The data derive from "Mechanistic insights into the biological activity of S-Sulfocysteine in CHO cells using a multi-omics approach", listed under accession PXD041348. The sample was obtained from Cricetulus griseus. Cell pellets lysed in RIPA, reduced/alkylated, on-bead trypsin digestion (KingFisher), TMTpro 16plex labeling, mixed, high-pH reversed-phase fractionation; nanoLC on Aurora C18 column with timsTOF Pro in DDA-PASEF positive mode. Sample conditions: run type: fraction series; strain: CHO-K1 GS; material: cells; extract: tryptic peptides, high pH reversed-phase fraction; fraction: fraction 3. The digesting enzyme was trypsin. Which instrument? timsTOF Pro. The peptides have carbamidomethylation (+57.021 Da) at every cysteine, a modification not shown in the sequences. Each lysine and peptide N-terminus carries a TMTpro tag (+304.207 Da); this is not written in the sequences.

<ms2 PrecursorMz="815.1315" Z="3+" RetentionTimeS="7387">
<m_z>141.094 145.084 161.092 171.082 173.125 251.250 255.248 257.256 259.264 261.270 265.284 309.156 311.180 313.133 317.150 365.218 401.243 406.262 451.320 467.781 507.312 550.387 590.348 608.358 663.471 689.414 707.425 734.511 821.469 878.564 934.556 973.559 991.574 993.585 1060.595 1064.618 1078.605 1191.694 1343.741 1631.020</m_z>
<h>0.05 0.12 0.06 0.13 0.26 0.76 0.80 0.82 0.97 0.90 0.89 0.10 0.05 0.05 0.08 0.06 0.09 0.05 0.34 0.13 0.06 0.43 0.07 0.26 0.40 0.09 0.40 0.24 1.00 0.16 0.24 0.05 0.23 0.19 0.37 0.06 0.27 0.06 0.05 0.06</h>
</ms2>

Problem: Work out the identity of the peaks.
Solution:
m/z 406.262: b1
m/z 451.320: y1
m/z 507.312: b2
m/z 550.387: y2
m/z 590.348: b3-H2O
m/z 608.358: b3
m/z 663.471: y3
m/z 689.414: b4-H2O
m/z 707.425: b4
m/z 734.511: y4
m/z 821.469: b5
m/z 878.564: y6
m/z 934.556: b6
m/z 973.559: b7-H2O
m/z 991.574: b7
m/z 993.585: y7
m/z 1060.595: b8-H2O
m/z 1064.618: y8
m/z 1078.605: b8
m/z 1191.694: b9

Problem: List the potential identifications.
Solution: TTTVNIGSISTADGSALVK (almost certain)

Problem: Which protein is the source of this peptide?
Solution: Exosome complex component RRP43 (Exosc8, A0A9J7F922), residues 34 to 52.

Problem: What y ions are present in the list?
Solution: y1, y2, y3, y4, y6, y7 and y8.